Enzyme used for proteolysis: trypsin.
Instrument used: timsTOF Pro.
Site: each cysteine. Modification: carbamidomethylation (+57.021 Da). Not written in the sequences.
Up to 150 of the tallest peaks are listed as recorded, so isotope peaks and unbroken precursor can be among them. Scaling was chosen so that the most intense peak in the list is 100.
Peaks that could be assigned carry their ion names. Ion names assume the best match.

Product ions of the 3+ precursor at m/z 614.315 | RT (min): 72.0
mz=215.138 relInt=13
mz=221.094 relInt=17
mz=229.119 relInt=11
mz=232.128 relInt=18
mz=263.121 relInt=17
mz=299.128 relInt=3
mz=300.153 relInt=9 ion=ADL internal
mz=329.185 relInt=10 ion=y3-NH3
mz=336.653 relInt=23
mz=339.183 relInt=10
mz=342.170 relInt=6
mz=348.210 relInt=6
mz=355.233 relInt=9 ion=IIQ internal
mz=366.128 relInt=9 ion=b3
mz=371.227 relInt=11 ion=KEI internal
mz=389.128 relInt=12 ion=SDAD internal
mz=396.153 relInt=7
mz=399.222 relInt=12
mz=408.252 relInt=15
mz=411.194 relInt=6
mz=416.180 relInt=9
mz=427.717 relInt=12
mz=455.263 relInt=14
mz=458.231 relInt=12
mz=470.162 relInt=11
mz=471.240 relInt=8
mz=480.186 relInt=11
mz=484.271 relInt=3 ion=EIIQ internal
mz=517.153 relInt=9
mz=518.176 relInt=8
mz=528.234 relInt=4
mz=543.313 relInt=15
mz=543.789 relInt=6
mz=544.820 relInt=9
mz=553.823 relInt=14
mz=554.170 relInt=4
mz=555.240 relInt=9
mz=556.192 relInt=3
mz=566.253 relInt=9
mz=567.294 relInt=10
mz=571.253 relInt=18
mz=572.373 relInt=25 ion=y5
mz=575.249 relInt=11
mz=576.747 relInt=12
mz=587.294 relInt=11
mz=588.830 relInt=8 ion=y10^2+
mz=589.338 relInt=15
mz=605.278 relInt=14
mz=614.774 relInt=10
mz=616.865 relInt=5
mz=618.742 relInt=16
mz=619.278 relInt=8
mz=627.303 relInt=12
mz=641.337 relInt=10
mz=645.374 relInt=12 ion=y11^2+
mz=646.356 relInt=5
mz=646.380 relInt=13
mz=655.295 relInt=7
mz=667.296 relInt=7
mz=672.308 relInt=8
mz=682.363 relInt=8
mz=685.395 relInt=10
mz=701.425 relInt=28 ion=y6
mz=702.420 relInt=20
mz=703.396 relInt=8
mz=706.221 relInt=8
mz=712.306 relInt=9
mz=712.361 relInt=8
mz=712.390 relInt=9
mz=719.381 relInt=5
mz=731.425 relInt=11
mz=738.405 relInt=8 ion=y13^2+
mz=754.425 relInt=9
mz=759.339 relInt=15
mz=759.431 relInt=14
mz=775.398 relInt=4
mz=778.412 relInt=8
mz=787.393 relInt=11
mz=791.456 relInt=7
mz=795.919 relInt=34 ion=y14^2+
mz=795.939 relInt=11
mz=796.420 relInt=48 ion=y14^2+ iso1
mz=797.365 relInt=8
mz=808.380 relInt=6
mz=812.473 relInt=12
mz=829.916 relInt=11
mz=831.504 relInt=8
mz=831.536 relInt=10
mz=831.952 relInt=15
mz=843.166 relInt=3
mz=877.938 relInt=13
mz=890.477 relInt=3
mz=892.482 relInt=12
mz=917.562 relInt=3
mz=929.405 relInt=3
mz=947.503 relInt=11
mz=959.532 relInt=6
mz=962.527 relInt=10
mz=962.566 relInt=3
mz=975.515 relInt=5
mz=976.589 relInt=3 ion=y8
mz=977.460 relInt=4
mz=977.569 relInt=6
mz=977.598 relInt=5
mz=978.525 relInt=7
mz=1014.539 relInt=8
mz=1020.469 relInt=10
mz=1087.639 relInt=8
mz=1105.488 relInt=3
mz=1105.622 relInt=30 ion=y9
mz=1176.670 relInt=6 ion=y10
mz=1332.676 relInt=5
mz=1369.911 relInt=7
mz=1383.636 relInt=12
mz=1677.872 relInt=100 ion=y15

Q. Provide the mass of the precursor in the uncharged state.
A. (m/z − 1.00728) × 3 = 1839.923 Da.

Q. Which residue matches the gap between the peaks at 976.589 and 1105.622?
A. The gap equals 129.033 and corresponds to glutamate (E), which has a residue mass of 129.043.

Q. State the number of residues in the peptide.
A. It contains 16 residues.

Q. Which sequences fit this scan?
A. YSDADLAEFKEIIQAK (secure, 99%)

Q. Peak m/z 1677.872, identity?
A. The peak at m/z 1677.872 is assigned to y15, which represents the last 15 residues (SDADLAEFKEIIQAK), charge 1+.

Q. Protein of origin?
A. Transcriptional regulator, TraR/DksA family (SAMN05444388_109111, A0A1M5S3S5), residues 8 to 23.